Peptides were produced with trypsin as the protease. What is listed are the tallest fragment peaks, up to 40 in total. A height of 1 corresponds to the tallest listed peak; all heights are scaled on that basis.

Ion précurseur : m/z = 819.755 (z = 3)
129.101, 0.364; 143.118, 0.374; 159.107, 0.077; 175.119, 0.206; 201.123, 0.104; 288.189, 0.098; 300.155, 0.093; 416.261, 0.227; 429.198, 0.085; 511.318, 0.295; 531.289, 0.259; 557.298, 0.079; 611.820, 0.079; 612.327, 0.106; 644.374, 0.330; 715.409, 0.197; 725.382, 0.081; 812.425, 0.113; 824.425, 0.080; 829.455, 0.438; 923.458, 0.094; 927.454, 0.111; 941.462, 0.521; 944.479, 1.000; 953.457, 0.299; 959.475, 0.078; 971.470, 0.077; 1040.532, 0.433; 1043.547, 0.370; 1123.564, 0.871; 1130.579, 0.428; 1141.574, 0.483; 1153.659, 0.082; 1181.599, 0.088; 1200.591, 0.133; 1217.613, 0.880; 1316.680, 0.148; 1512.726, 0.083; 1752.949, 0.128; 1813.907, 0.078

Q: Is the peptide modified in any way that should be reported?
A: None to report.

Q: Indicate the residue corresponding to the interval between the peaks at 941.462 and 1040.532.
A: The gap is 99.070, which matches valine (V), residue mass 99.068.

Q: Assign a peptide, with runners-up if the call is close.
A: AVEEKPASEVTVSSVDNALDQLR - 99%

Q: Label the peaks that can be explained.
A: 143.118: a2; 175.119: y1; 201.123: internal VT; 300.155: b3; 416.261: y3; 429.198: b4; 531.289: y4; 557.298: b5; 611.820: b12-H2O^2; 612.327: b12-H2O^2+i; 644.374: y5; 715.409: y6; 725.382: b7; 829.455: y7; 927.454: y8-NH3; 941.462: b9; 944.479: y8; 1040.532: b10; 1043.547: y9; 1123.564: b11-H2O; 1130.579: y10; 1141.574: b11; 1200.591: y11-NH3; 1217.613: y11; 1316.680: y12